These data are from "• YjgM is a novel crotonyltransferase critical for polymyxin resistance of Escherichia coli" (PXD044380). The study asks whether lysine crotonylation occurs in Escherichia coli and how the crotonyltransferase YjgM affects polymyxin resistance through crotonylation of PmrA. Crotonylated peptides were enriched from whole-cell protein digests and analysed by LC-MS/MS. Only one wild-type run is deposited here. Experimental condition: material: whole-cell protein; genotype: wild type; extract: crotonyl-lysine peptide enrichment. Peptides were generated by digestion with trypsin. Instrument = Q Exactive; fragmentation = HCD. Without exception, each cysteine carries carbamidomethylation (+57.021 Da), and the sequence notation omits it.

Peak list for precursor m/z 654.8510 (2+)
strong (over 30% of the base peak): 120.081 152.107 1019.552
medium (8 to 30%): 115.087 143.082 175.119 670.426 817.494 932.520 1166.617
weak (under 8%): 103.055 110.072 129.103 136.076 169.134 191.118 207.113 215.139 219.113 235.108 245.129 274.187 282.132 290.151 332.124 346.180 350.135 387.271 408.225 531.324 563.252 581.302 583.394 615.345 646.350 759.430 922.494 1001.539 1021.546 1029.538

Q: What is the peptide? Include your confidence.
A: AAFSDFSK[Crotonyl]LVR
Estimated probability: 99%
Next best: none close

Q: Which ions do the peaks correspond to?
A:
115.087,a2
120.081,immonium F
143.082,b2
175.119,y1
191.118,AF-CO internal
207.113,FS-CO internal
219.113,AF internal
235.108,FS internal
274.187,y2
290.151,b3
332.124,FSD-H2O internal
350.135,FSD internal
387.271,y3
583.394,y4
670.426,y5
817.494,y6
932.520,y7
1001.539,y8-H2O
1019.552,y8
1166.617,y9

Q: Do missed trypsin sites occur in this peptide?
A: The peptide contains none.

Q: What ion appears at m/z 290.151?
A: Identity of m/z 290.151: b3 - the first 3 residues (AAF), charge 1+.

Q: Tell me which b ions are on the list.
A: b2 and b3.